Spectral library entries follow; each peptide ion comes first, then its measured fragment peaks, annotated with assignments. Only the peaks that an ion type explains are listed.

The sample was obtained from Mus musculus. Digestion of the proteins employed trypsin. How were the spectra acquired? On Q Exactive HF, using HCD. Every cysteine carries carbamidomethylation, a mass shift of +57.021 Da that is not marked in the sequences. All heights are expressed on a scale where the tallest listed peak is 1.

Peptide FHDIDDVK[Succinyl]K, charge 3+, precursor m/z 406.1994
110.071 : 0.330 [Imm-H]
120.081 : 0.394 [Imm-F]
129.102 : 0.581 [y(1)-H2O]
130.086 : 0.218 [y(1)-NH3]
147.112 : 0.298 [y(1)]
200.584 : 0.039 [b(3)²⁺]
201.124 : 0.169 [internal DI-CO]
229.118 : 0.193 [internal DI]
231.061 : 0.058 [internal DD]
253.093 : 0.193 [internal HD]
257.139 : 0.160 [a(2)]
285.134 : 1.000 [b(2)]
314.640 : 0.041 [b(5)²⁺]
328.184 : 0.082 [internal VK[Succinyl]]
357.212 : 0.376 [y(2)-H2O]
363.146 : 0.042 [b(6)-H2O²⁺]
366.175 : 0.049 [internal HDI]
375.223 : 0.811 [y(2)]
382.149 : 0.103 [b(3)-H2O]
400.160 : 0.958 [b(3)]
443.214 : 0.042 [internal DVK[Succinyl]]
474.294 : 0.121 [y(3)]
481.206 : 0.063 [internal HDID]
485.249 : 0.112 [a(4)]
513.244 : 0.215 [b(4)]
589.316 : 0.135 [y(4)]
628.273 : 0.149 [b(5)]
725.284 : 0.042 [b(6)-H2O]
743.299 : 0.186 [b(6)]
Probability: 0.99

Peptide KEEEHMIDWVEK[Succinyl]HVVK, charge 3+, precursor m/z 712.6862
104.053 : 0.396 [Imm-M]
110.071 : 0.765 [Imm-H]
129.102 : 0.922 [y(1)-H2O]
130.086 : 0.302 [y(1)-NH3]
147.113 : 0.570 [y(1)]
159.092 : 1.000 [Imm-W]
201.123 : 0.080 [internal ID-CO]
209.139 : 0.087 [internal HV-CO]
229.118 : 0.079 [internal ID]
237.135 : 0.198 [internal HV]
240.134 : 0.146 [b(2)-H2O]
246.181 : 0.339 [y(2)]
267.109 : 0.073 [internal EH]
274.119 : 0.073 [internal DW-CO]
302.113 : 0.085 [internal DW]
318.634 : 0.094 [b(5)-NH3²⁺]
327.147 : 0.227 [b(5)²⁺]
336.203 : 0.071 [internal HVV]
345.250 : 0.109 [y(3)]
360.158 : 0.081 [internal MID]
366.178 : 0.068 [internal K[Succinyl]H]
392.667 : 0.226 [b(6)²⁺]
396.151 : 0.092 [internal EEH]
465.248 : 0.090 [internal K[Succinyl]HV]
482.309 : 0.319 [y(4)]
495.219 : 0.165 [internal EK[Succinyl]H]
498.213 : 0.174 [b(4)-H2O]
506.722 : 0.299 [b(8)²⁺]
599.763 : 0.122 [b(9)²⁺]
636.265 : 0.090 [b(5)-NH3]
653.287 : 0.484 [b(5)]
710.417 : 0.210 [y(5)]
784.330 : 0.208 [b(6)]
839.461 : 0.467 [y(6)]
896.394 : 0.085 [b(13)²⁺]
897.403 : 0.135 [b(7)]
938.524 : 0.225 [y(7)]
995.454 : 0.071 [b(15)²⁺]
1012.429 : 0.225 [b(8)]
1124.624 : 0.088 [y(8)]
1198.522 : 0.080 [b(9)]
1239.629 : 0.135 [y(9)]
Probability: 0.99

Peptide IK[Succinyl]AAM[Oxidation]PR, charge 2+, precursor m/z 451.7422
158.093 : 0.023 [y(1)-NH3]
175.119 : 0.200 [y(1)]
255.146 : 0.148 [y(2)-NH3]
272.172 : 0.153 [y(2)]
325.176 : 0.029 [b(2)-NH3]
342.203 : 0.182 [b(2)]
355.210 : 0.026 [y(3)-CH4SO]
363.200 : 0.054 [y(6)-CH4SO²⁺]
371.193 : 0.027 [internal K[Succinyl]AA]
395.199 : 0.123 [y(6)²⁺]
413.240 : 0.044 [b(3)]
419.208 : 0.042 [y(3)]
419.744 : 0.029 [p-CH4SO²⁺]
426.247 : 0.155 [y(4)-CH4SO]
490.246 : 0.227 [y(4)]
497.284 : 1.000 [y(5)-CH4SO]
561.283 : 0.843 [y(5)]
725.396 : 0.302 [y(6)-CH4SO]
789.393 : 0.200 [y(6)]
Probability: 0.99

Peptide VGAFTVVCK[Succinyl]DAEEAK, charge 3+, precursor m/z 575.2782
102.055 : 0.128 [Imm-E]
120.081 : 1.000 [Imm-F]
129.102 : 0.832 [a(2)]
130.086 : 0.290 [y(1)-NH3]
133.043 : 0.357 [Imm-C(cam)]
147.112 : 0.537 [y(1)]
157.097 : 0.369 [b(2)]
200.139 : 0.112 [a(3)]
201.123 : 0.345 [y(2)-NH3]
218.150 : 0.392 [y(2)]
228.133 : 0.242 [b(3)]
329.182 : 0.220 [y(3)-H2O]
347.198 : 0.113 [y(3)]
447.258 : 0.253 [internal FTVV]
458.238 : 0.331 [b(5)-H2O]
476.243 : 0.224 [b(5)]
525.726 : 0.125 [y(8)²⁺]
547.266 : 0.275 [y(5)]
557.312 : 0.213 [b(6)-H2O]
662.296 : 0.529 [y(6)]
890.413 : 0.186 [y(7)]
1050.439 : 0.174 [y(8)]
Probability: 0.99